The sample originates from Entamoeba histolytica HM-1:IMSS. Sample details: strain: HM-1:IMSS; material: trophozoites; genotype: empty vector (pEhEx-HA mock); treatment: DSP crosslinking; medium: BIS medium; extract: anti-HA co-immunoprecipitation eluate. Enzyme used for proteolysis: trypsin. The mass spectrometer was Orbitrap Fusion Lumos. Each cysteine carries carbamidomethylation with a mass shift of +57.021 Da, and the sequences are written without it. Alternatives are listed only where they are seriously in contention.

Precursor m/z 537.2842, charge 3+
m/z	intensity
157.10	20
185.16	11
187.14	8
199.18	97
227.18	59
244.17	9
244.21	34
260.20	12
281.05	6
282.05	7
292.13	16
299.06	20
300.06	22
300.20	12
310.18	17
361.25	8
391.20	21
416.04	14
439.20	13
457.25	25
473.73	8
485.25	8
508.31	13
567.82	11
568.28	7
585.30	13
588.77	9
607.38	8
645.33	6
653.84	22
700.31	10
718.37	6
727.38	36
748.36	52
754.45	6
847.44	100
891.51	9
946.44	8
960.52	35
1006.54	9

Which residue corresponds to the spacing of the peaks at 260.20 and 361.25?
Observed 101.05, residue mass 101.05, matched to threonine (T).

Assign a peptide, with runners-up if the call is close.
GVFGDKDHFVFTIK
Confidence: 0.99

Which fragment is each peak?
157.10 b2, 260.20 y2, 361.25 y3, 485.25 y12³⁺, 508.31 y4, 567.82 y9²⁺, 607.38 y5, 645.33 y11-NH3²⁺, 653.84 y11²⁺, 718.37 y12-H2O²⁺, 727.38 y12²⁺, 754.45 y6, 891.51 y7, 1006.54 y8
Likely also present: ILVYQFYK (2+, m/z 537.30): 227.18 b2, 310.18 y2, 457.25 y3, 585.30 y4, 748.36 y5, 847.44 y6, 960.52 y7